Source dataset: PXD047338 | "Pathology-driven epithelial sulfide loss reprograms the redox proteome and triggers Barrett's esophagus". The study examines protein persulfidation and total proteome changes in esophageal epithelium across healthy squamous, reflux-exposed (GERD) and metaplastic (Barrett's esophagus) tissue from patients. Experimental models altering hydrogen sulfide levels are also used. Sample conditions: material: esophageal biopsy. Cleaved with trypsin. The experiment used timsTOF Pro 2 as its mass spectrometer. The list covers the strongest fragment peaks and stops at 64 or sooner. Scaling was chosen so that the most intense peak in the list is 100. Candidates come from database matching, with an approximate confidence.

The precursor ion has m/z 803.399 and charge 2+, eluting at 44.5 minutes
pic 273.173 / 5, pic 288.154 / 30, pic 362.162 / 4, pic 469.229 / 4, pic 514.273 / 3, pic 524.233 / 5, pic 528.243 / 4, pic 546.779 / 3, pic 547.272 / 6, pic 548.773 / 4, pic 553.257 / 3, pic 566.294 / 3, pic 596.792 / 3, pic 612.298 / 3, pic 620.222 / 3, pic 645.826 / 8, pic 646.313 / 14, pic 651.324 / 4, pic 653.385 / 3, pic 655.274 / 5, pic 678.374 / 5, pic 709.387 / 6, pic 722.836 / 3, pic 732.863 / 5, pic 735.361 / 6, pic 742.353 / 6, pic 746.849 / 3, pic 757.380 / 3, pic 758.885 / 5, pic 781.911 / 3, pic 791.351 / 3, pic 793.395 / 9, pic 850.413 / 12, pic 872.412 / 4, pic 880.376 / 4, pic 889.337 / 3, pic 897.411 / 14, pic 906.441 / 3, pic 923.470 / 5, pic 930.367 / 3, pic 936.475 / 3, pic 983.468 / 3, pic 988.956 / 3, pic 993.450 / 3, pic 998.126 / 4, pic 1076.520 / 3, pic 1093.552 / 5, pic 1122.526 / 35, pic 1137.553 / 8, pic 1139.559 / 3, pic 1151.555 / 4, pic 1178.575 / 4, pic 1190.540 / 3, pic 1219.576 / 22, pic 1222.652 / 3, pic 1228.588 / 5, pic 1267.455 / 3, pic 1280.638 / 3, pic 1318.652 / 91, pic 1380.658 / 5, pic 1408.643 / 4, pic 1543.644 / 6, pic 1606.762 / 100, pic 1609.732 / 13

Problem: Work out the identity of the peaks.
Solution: 288.154 [y3+ +PTA], 709.387 [y7+], 872.412 [y8+ +M(diox)], 1137.553 [y11+ +PPA], 566.294 [b6+], 897.411 [b9+ +PAM(diox)], 1122.526 [b11+ +PQ], 1219.576 [b12+ +P], 1318.652 [b13+ +V], 758.885 [b15++ +PT], 646.313 [b7-NH3+], 880.376 [b9-NH3+], 553.257 [b11-NH3++], 651.324 [b13-NH3++], 655.274 [int PEPPAM(diox)]

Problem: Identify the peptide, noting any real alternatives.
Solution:
* GGKPEPPAM(diox)PQPVPTA [0.90]

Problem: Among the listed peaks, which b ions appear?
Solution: b6, b9, b11, b12, b13 and b15.

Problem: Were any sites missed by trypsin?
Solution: Zero missed sites.